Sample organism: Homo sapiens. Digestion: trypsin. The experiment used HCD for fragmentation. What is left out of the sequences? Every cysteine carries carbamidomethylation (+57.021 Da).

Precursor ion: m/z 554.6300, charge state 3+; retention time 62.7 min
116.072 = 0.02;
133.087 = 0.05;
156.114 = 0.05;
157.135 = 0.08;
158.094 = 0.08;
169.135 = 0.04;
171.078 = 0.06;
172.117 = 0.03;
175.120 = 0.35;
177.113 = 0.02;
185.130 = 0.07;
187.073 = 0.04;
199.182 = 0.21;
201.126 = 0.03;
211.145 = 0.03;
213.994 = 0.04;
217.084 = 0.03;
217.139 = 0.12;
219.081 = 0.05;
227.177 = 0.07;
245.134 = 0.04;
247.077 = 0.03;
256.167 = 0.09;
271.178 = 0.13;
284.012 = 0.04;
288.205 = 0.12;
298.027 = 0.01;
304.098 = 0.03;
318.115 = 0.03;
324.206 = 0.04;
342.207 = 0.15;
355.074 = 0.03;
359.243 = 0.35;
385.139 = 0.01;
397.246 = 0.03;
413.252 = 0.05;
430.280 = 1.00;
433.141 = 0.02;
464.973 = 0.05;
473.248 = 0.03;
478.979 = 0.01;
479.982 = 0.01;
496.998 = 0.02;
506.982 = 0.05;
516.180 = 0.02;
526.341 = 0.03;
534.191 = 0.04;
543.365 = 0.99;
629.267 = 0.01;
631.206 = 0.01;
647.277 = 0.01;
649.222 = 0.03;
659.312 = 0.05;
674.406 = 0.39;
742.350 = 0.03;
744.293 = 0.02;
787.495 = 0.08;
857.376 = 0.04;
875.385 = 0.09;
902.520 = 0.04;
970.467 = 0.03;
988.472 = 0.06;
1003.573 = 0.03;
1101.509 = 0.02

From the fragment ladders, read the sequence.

Precursor (3+) at m/z 554.6300: neutral mass 1660.868 Da.

y series, C-terminal residue first, counted from water plus a proton (19.018):
y1 175.120: +156.102 = R
y2 288.205: +113.085 = L/I
y3 359.243: +71.038 = A
y4 430.280: +71.037 = A
y5 543.365: +113.085 = L/I
y6 674.406: +131.041 = M
y7 787.495: +113.089 = L/I
y8 902.520: +115.025 = D
y9 1003.573: +101.053 = T
Between the last y ion and the whole peptide (MH+): 658.30 = an unread stretch

The b series goes from the N-terminus, and its starting value is a proton (1.007):
b2 227.177: +226.170 = a mass that would fit L/I + L/I
b3 342.207: +115.030 = D
b4 473.248: +131.041 = M
b? 659.312: +186.064 = maybe W, or A + D, or E + G; order not shown
b? 875.385: +216.073 = maybe D + T, or E + S; order not shown
b? 988.472: +113.087 = L/I

Result: {226.170}DM{186.064}TDLMLAALR, incomplete where a mass is shown. L stands for leucine or isoleucine, which have the same mass.

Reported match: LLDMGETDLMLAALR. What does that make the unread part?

226.170 Da is LL, whose residues add up to 226.168.
186.064 Da is GE, whose residues add up to 186.064.
Peptide mass: 1660.853 Da (calculated).

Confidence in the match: almost certain, 99%
Interpreted peaks: y4 at 430.280, y5 at 543.365, y6 at 674.406, y3 at 359.243, y1 at 175.120, a2 at 199.182, b3 at 342.207, y2-NH3 at 271.178, y2 at 288.205, LM-CO internal at 217.139, LAA internal at 256.167, b8 at 875.385, LA-CO internal at 157.135, y1-NH3 at 158.094, y7 at 787.495, b2 at 227.177, LA internal at 185.130, b9 at 988.472, b6 at 659.312, DM-CO internal at 219.081, y4-NH3 at 413.252, b8-H2O at 857.376, GE internal at 187.073, LM internal at 245.134, y8 at 902.520, DM internal at 247.077, TD internal at 217.084, b7-H2O at 742.350, y9 at 1003.573, b4 at 473.248, DMG internal at 304.098, MGE internal at 318.115, y5-NH3 at 526.341, b9-H2O at 970.467, DMGE internal at 433.141, b10-H2O at 1101.509